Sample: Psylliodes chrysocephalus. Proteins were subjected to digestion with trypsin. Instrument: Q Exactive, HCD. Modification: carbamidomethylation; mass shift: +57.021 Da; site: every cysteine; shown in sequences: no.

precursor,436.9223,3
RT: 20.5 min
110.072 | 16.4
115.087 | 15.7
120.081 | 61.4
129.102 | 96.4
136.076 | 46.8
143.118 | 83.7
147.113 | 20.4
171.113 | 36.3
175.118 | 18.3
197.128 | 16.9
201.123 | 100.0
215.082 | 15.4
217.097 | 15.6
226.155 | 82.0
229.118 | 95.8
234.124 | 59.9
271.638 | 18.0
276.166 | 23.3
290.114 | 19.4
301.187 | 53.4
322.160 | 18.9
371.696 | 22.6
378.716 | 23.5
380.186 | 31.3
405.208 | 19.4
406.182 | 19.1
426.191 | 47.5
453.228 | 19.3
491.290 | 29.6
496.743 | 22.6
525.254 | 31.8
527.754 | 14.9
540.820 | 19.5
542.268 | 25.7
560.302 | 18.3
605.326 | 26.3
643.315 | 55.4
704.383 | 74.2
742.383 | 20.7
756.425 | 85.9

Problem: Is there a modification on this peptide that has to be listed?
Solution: No, none.

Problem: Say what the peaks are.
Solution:
y1 147.113
y3 301.187
y6 560.302
y8 756.425
y8(2+) 378.716
y10(2+) 491.290
y11(2+) 540.820
b2 229.118
y1-18 129.102
a2 201.123

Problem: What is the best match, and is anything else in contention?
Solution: VEVPKPVASTPGK - 99%

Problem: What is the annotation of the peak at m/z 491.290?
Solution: m/z 491.290, ion y10(2+), the last 10 residues (PKPVASTPGK), charge 2+.

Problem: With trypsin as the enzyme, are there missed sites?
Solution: Zero.

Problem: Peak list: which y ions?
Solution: y1, y3, y6, y8, y10 and y11.

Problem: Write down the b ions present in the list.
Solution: b2.